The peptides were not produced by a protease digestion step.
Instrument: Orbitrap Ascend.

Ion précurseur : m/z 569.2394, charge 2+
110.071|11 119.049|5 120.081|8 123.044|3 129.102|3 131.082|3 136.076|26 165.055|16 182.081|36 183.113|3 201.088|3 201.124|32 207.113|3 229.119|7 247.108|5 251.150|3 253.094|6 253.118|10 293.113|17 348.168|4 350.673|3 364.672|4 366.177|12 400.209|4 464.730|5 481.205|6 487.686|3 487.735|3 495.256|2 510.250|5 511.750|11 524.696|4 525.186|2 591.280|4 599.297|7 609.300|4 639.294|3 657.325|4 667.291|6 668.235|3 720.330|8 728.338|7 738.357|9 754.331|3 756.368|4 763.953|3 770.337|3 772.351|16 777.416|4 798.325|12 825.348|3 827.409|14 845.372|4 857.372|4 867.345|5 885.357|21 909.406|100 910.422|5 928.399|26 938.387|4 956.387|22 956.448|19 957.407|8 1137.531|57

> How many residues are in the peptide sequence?
It has 9 residues.

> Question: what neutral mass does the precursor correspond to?
1136.464 Da, which is the difference m/z − 1.00728 multiplied by 2.

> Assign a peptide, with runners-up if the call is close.
YERSMMSAY
Conf.: high, 99%

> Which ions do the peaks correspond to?
| m/z | ion |
|---|---|
| 136.076 | immonium Y |
| 182.081 | y1 |
| 253.118 | y2 |
| 293.113 | b2 |
| 639.294 | a5 |
| 667.291 | b5 |
| 770.337 | a6 |
| 798.325 | b6 |
| 845.372 | y7 |
| 867.345 | b7-18 |
| 885.357 | b7 |
| 928.399 | a8 |
| 938.387 | b8-18 |
| 956.387 | b8 |
Likely co-fragmented peptide: DIHDKFAEY, charge 2, m/z 569.26; its peaks: b2 229.119, b3 366.177, b4 481.205, b5 609.300, y5 657.325, b6 756.368, y6 772.351, b7 827.409, y7 909.406, b8 956.448